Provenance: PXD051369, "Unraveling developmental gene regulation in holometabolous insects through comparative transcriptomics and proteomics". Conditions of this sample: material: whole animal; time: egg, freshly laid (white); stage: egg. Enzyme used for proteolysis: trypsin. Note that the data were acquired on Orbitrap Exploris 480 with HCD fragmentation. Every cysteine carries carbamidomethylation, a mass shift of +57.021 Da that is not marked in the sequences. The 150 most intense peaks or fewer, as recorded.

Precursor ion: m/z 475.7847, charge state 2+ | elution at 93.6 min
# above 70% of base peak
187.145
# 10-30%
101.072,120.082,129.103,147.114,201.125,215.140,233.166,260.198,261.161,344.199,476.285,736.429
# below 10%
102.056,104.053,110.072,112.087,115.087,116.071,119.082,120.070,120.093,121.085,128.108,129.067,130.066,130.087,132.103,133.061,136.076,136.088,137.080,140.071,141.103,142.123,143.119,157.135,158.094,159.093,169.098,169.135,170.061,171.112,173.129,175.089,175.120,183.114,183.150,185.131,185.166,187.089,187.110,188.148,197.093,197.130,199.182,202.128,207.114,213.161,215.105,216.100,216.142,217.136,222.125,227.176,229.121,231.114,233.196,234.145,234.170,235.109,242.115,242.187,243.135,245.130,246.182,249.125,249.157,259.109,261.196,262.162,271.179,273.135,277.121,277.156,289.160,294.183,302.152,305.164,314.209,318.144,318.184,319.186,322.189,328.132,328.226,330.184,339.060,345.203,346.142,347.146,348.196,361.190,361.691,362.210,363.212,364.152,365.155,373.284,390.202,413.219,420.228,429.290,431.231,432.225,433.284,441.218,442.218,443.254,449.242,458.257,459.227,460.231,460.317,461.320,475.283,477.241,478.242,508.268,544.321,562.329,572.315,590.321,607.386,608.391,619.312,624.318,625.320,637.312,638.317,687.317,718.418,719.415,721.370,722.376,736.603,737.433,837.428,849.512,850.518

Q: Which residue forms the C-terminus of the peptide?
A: K, lysine.

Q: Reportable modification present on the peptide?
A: No, there is none to report.

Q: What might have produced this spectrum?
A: TIEFSLIK (near certain, 99%)

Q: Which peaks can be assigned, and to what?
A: 147.114 [y1] | 260.198 [y2] | 373.284 [y3] | 460.317 [y4] | 607.386 [y5] | 736.429 [y6] | 849.512 [y7] | 215.140 [b2] | 129.103 [y1-H2O] | 130.087 [y1-NH3] | 242.187 [y2-H2O] | 718.418 [y6-H2O] | 197.130 [b2-H2O] | 187.145 [a2] | 173.129 [internal SL-CO] | 183.114 [internal SL-H2O] | 199.182 [internal LI-CO] | 201.125 [internal SL] | 207.114 [internal FS-CO] | 227.176 [internal LI] | 235.109 [internal FS] | 243.135 [internal IE] | 249.125 [internal EF-CO] | 259.109 [internal EF-H2O] | 277.121 [internal EF] | 314.209 [internal SLI] | 330.184 [internal FSL-H2O] | 346.142 [internal EFS-H2O] | 348.196 [internal FSL] | 364.152 [internal EFS] | 390.202 [internal IEF] | 477.241 [internal IEFS] | 102.056 [Imm-E] | 120.082 [Imm-F] | 121.085 [Imm-F isotope] | 188.148 [a2 isotope] | 202.128 [internal SL isotope] | 216.142 [b2 isotope] | 347.146 [internal EFS-H2O isotope] | 365.155 [internal EFS isotope] | 461.320 [y4 isotope] | 478.242 [internal IEFS isotope] | 608.391 [y5 isotope] | 737.433 [y6 isotope] | 850.518 [y7 isotope]

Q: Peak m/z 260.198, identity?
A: The peak at m/z 260.198 is the ion y2, which here means the last 2 residues (IK), charge 1+.

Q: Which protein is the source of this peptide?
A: Vitellogenin domain-containing protein (A0A8R2AMY0), residues 431 to 438.